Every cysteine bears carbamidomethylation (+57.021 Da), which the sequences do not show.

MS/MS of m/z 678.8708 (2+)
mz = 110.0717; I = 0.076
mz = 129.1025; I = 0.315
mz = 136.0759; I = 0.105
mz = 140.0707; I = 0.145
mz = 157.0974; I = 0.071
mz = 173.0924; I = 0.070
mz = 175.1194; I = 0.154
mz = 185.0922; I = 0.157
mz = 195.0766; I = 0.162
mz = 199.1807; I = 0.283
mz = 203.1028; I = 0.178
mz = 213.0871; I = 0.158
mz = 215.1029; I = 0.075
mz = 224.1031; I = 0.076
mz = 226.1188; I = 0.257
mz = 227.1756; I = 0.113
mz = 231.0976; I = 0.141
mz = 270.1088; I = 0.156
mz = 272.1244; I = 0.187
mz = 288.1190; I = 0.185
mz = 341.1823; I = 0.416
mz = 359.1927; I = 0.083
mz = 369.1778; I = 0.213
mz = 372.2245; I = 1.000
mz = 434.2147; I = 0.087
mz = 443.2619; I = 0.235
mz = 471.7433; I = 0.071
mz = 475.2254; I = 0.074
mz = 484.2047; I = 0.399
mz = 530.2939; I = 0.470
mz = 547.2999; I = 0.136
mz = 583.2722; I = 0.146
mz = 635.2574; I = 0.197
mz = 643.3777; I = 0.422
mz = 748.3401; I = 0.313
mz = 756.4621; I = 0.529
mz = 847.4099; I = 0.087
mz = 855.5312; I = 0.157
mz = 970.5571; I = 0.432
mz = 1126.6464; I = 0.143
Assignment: ETGVDVLISAPQK (secure, 99%)
PTMs: none | Elemental formula: C59H101N15O21 | Monoisotopic mass: 1355.7296 Da | Matched intensity: 72% | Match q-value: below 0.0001 | Protein: Aminotransferase, class V (Pden_1395, A1B1V2) | Residues: 185-197 | Organism: Paracoccus denitrificans | Neutral mass: 1355.727 Da
Fragment matches:
mz = 110.0717; I = 0.076; assignment = unassigned
mz = 129.1025; I = 0.315; assignment = y1-H2O
mz = 136.0759; I = 0.105; assignment = unassigned
mz = 140.0707; I = 0.145; assignment = unassigned
mz = 157.0974; I = 0.071; assignment = int GV
mz = 173.0924; I = 0.070; assignment = unassigned
mz = 175.1194; I = 0.154; assignment = unassigned
mz = 185.0922; I = 0.157; assignment = unassigned
mz = 195.0766; I = 0.162; assignment = unassigned
mz = 199.1807; I = 0.283; assignment = int LI-CO
mz = 203.1028; I = 0.178; assignment = a2
mz = 213.0871; I = 0.158; assignment = b2-H2O
mz = 215.1029; I = 0.075; assignment = int VD
mz = 224.1031; I = 0.076; assignment = unassigned
mz = 226.1188; I = 0.257; assignment = int PQ
mz = 227.1756; I = 0.113; assignment = int LI
mz = 231.0976; I = 0.141; assignment = b2
mz = 270.1088; I = 0.156; assignment = b3-H2O
mz = 272.1244; I = 0.187; assignment = int GVD
mz = 288.1190; I = 0.185; assignment = b3
mz = 341.1823; I = 0.416; assignment = unassigned
mz = 359.1927; I = 0.083; assignment = unassigned
mz = 369.1778; I = 0.213; assignment = b4-H2O
mz = 372.2245; I = 1.000; assignment = y3
mz = 434.2147; I = 0.087; assignment = unassigned
mz = 443.2619; I = 0.235; assignment = y4
mz = 471.7433; I = 0.071; assignment = unassigned
mz = 475.2254; I = 0.074; assignment = unassigned
mz = 484.2047; I = 0.399; assignment = b5-H2O
mz = 530.2939; I = 0.470; assignment = y5
mz = 547.2999; I = 0.136; assignment = unassigned
mz = 583.2722; I = 0.146; assignment = b6-H2O
mz = 635.2574; I = 0.197; assignment = unassigned
mz = 643.3777; I = 0.422; assignment = y6
mz = 748.3401; I = 0.313; assignment = unassigned
mz = 756.4621; I = 0.529; assignment = y7
mz = 847.4099; I = 0.087; assignment = unassigned
mz = 855.5312; I = 0.157; assignment = y8
mz = 970.5571; I = 0.432; assignment = y9
mz = 1126.6464; I = 0.143; assignment = y11

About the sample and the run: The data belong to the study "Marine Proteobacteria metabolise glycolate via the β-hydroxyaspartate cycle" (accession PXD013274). Biological source: Paracoccus denitrificans PD1222. Recorded for this sample: strain: PD1222; material: cells; time: mid-exponential phase; extract: SDS lysate, tryptic peptides (SP3). Peptides were produced with trypsin as the protease. MS/MS acquired on Q Exactive.